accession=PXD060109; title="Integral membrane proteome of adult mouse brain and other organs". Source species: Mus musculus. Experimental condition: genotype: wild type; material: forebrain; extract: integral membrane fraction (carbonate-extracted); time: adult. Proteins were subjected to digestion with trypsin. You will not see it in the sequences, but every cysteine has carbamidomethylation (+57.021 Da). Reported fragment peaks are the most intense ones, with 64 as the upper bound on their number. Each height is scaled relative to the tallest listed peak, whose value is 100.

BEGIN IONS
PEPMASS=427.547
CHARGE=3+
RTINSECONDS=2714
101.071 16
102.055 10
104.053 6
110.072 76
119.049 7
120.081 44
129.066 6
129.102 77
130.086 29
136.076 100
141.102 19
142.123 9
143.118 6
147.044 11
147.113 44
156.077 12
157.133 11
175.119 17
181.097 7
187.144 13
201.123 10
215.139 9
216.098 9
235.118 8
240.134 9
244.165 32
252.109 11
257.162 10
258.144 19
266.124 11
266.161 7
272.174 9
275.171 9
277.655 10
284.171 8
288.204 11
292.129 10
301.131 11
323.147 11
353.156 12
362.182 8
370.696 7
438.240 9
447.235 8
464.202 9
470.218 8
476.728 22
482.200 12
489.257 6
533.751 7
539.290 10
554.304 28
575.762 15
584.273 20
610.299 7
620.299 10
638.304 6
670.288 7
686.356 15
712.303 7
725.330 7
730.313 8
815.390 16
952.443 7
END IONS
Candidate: LTNHEFTYQK (confidence 0.99)
Formula: C58H85N15O18 | Theoretical neutral mass: 1279.6197 Da | Share of listed intensity explained: 64% | Protein: Ras GTPase-activating protein 3 (Rasa3, Q60790) | Taxon: Mus musculus | Order not fixed by the main ion series: none
Ion assignments: {"101.071": "immonium Q", "102.055": "immonium E", "110.072": "immonium H", "120.081": "immonium F", "129.102": "y1-18", "130.086": "y1-17", "136.076": "immonium Y", "147.113": "y1", "187.144": "a2", "215.139": "b2", "216.098": "int. TN", "252.109": "int. NH", "257.162": "y2-18", "258.144": "y2-17", "275.171": "y2", "292.129": "int. YQ", "353.156": "int. TNH", "438.240": "y3", "476.728": "y7^2", "482.200": "int. TNHE", "533.751": "y8^2", "539.290": "y4", "575.762": "y9-17^2", "584.273": "y9^2", "686.356": "y5", "725.330": "b6-17", "815.390": "y6", "952.443": "y7"}